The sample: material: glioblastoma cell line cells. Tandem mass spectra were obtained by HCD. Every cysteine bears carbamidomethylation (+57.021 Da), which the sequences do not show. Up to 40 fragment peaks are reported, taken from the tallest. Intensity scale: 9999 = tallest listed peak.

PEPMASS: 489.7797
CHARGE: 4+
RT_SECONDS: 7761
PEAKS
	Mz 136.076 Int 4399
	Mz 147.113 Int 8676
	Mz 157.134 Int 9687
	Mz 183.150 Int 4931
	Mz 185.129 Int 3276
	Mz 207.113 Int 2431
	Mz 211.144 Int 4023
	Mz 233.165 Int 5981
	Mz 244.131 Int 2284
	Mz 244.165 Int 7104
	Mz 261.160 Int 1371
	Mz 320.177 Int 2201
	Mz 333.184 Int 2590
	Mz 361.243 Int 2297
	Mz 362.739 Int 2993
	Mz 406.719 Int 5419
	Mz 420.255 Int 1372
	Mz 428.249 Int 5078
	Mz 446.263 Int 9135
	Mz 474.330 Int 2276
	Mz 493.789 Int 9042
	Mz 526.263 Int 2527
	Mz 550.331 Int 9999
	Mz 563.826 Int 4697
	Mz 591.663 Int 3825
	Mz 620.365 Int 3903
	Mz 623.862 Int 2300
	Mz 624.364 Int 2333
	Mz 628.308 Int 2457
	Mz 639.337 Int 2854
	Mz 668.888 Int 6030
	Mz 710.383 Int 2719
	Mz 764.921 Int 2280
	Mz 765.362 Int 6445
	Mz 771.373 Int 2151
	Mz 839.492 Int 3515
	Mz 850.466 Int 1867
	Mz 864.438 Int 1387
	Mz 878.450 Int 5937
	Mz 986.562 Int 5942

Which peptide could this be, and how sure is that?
{"ALKDPNAFLFDHLLTLK": "99%"}

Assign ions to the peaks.
550.331 -> y9 2+; 157.134 -> a2; 493.789 -> y8 2+; 147.113 -> y1; 233.165 -> internal FL-CO; 986.562 -> y8; 428.249 -> b4; 839.492 -> y7; 185.129 -> b2; 362.739 -> y6 2+; 639.337 -> b6; 710.383 -> b7; 624.364 -> y10 2+ 13C; 623.862 -> y10 2+; 361.243 -> y3; 244.131 -> internal KD; 764.921 -> y13 2+; 474.330 -> y4; 320.177 -> b6 2+; 420.255 -> y7 2+; 261.160 -> internal FL

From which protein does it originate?
Eukaryotic translation initiation factor 3 subunit M (EIF3M, Q7L2H7), residues 211 to 227.